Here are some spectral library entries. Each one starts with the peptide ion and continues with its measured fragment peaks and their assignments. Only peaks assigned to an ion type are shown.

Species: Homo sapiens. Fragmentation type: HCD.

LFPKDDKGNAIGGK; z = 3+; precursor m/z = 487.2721
(233.166 100%) = a2
(600.326 94%) = b11 2+
(120.082 80%) = imm F
(129.103 69%) = y1-H2O
(400.554 51%) = y12 3+
(261.158 44%) = b2
(974.497 33%) = y10
(551.799 28%) = y11 2+
(616.345 27%) = y7
(226.157 22%) = int PK
(341.185 18%) = int PKD
(744.444 15%) = y8
(591.322 12%) = b11-H2O 2+
(204.136 12%) = y2
(859.471 11%) = y9
(430.241 11%) = y9 2+
(147.114 10%) = y1
(584.310 10%) = b5-NH3
(374.242 9%) = y4
(130.087 8%) = y1-NH3
(445.279 7%) = y5
(543.291 6%) = y11-NH3 2+
(186.125 3%) = y2-H2O
(449.577 3%) = y13 3+
(673.861 3%) = y13 2+
(372.722 3%) = y8 2+
(131.083 3%) = y3 2+
(956.495 3%) = y10-H2O
(599.323 3%) = y7-NH3
(559.326 3%) = y6
(244.132 3%) = y3-NH3
(997.519 2%) = b9-H2O
(359.160 2%) = int KDD
(479.244 2%) = y10-NH3 2+
(1102.588 2%) = y11
(292.656 2%) = b5-NH3 2+
Match confidence: 99%

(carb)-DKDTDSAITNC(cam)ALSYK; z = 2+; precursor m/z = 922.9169
(129.102 100%) = y1-H2O
(956.452 72%) = y8
(397.207 56%) = y3
(1069.544 52%) = y9
(1227.613 41%) = y11
(147.112 32%) = y1
(1443.673 29%) = y13
(310.176 26%) = y2
(1558.697 26%) = y14
(510.295 25%) = y4
(855.408 24%) = y7
(130.086 23%) = y1-NH3
(1140.573 23%) = y10
(402.162 23%) = b3
(136.075 23%) = imm Y
(1342.635 23%) = y12
(244.129 22%) = int KD
(914.413 21%) = precursor-NH3 2+
(843.900 18%) = y15 2+
(618.233 16%) = b5
(173.128 9%) = int LS-CO
(384.152 9%) = b3-H2O
(741.360 9%) = y6
(287.135 8%) = b2
(201.122 7%) = int LS
(503.212 7%) = b4
(385.137 7%) = b3-NH3
(460.203 7%) = int KDTD
(270.106 7%) = b2-NH3
(713.346 6%) = y13-H2O 2+
(581.334 6%) = y5
(346.118 6%) = int NC(cam)A
(889.397 6%) = b8
(600.232 5%) = b5-H2O
Match confidence: 99%

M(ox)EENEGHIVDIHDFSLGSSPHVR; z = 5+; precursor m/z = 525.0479
(508.299 100%) = y4
(739.383 92%) = y7
(512.246 72%) = precursor-CH4SO 5+
(254.653 68%) = y4 2+
(512.447 65%) = precursor-CH4SO 5+ iso1
(484.584 61%) = y13 3+
(512.646 53%) = precursor-CH4SO 5+ iso2
(411.244 33%) = y3
(682.360 29%) = y6
(446.888 22%) = y12 3+
(595.331 22%) = y5
(512.846 20%) = precursor-CH4SO 5+ iso3
(370.197 19%) = y7 2+
(206.127 17%) = y3 2+
(601.295 15%) = y11 2+
(251.150 15%) = int HI
(852.471 15%) = y8
(274.187 14%) = y2
(426.737 14%) = y8 2+
(470.255 14%) = y9 2+
(939.502 14%) = y9
(298.169 13%) = y5 2+
(366.176 13%) = int DIH
(585.743 13%) = b10 2+
(249.090 12%) = a2
(555.950 12%) = y15 3+
(235.108 12%) = int FS
(185.092 11%) = int SP
(277.086 7%) = b2
(422.148 6%) = b7 2+
Match confidence: 99%

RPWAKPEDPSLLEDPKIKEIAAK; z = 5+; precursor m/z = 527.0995
(499.328 100%) = y9 2+
(490.755 36%) = b8 2+
(129.103 33%) = y1-H2O
(582.798 33%) = b10 2+
(639.343 24%) = b11 2+
(677.906 23%) = y12 2+
(573.792 22%) = b10-H2O 2+
(342.132 20%) = int PED
(226.157 18%) = int KP
(772.497 17%) = y7
(734.448 14%) = y13 2+
(621.366 13%) = y11 2+
(511.282 13%) = b4
(659.415 12%) = y6
(980.497 11%) = b8
(612.356 11%) = y11-H2O 2+
(147.114 11%) = y1
(289.189 10%) = y3
(254.163 9%) = b2
(333.220 9%) = y9 3+
(630.335 9%) = b11-H2O 2+
(402.274 9%) = y4
(997.649 9%) = y9
(218.151 9%) = y2
(130.087 8%) = y1-NH3
(531.319 8%) = y5
(481.751 8%) = b8-H2O 2+
(450.802 8%) = y8 2+
(201.125 7%) = y2-NH3
(243.135 7%) = int LE
(215.140 7%) = int LE-CO
(339.241 7%) = int PKI
(227.104 6%) = int PE
(556.842 6%) = y10 2+
(490.321 5%) = y9-H2O 2+
(358.164 5%) = int LED
(483.288 5%) = a4
(962.490 5%) = b8-H2O
(185.094 5%) = int PS
(513.308 4%) = y5-H2O
(433.240 4%) = b7 2+
(341.184 4%) = int DPK
(440.241 4%) = b3
(167.083 3%) = int PS-H2O
Match confidence: 99%